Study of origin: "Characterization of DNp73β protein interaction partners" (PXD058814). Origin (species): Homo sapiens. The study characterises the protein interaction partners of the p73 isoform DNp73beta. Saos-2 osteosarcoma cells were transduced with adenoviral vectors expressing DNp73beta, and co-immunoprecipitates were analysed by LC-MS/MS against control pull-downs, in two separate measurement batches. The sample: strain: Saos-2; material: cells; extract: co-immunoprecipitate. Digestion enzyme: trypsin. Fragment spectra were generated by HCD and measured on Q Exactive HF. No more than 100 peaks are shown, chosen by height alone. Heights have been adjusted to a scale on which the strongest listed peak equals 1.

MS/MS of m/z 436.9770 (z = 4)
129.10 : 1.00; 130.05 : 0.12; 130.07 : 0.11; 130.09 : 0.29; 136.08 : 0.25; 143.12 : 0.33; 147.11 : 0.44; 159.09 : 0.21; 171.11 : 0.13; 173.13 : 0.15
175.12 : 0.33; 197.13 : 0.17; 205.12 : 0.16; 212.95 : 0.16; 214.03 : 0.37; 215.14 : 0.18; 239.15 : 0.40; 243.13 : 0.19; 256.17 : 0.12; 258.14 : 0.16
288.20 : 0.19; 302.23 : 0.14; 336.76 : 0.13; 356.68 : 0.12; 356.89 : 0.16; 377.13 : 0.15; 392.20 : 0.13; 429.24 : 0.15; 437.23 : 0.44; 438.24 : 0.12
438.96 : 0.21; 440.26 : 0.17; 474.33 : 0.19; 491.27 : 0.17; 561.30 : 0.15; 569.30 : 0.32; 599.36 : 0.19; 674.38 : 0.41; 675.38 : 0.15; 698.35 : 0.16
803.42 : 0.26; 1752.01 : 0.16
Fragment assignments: 175.12 y1, 561.30 y4, 674.38 y5, 803.42 y6, 256.17 b2, 440.26 b4, 569.30 b5, 698.35 b6, 239.15 b2-NH3, 675.38 y5+i
Putative peptide: VRPSEEMLELEKER
Confidence: 99%
Alternatives: none found
Elemental formula: C73H125N21O26S
Precursor error: -2.1 ppm
Backbone bonds with an ion: 8 of 13
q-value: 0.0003
Protein: PALM2-AKAP2 fusion protein (PALM2AKAP2, Q9Y2D5)
Species: Homo sapiens